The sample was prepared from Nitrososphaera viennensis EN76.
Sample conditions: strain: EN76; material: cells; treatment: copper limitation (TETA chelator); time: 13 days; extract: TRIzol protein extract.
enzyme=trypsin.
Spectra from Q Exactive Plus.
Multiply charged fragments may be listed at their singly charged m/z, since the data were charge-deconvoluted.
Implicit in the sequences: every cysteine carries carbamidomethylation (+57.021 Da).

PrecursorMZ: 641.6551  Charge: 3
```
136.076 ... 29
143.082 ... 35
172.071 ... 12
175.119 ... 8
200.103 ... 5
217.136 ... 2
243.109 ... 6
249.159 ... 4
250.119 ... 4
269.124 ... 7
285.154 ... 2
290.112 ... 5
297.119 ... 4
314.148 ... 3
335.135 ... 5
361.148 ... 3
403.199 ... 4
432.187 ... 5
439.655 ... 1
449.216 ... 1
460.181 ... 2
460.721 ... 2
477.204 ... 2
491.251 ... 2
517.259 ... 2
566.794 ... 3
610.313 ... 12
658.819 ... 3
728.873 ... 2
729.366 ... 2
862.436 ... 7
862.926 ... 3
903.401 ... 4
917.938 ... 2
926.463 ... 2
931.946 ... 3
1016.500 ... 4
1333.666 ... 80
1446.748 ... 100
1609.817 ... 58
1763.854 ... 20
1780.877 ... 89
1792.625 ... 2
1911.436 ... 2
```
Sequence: AAGNYLNSVLATQECRR
Confidence: high
Error: +0.3 ppm; Matched intensity: 91%; Protein match: Branched-chain-amino-acid aminotransferase (ilvE1, A0A060HE93); Precursor neutral mass: 1921.943 Da
Peaks accounted for: 136.076 is immonium Y; 143.082 is b2; 172.071 is GN internal; 175.119 is y1; 200.103 is b3; 243.109 is AGN internal; 297.119 is b4-NH3; 314.148 is b4; 335.135 is GNY internal; 449.216 is a5; 460.181 is b5-NH3; 460.721 is y7²⁺; 477.204 is b5; 491.251 is y3; 517.259 is y8²⁺; 566.794 is y9²⁺; 610.313 is y10²⁺; 658.819 is y11-NH3²⁺; 862.436 is y14²⁺; 903.401 is y7-NH3; 917.938 is y16-NH3²⁺; 926.463 is y16²⁺; 1016.500 is y8-NH3; 1333.666 is y11; 1446.748 is y12; 1609.817 is y13; 1763.854 is y15-NH3; 1780.877 is y15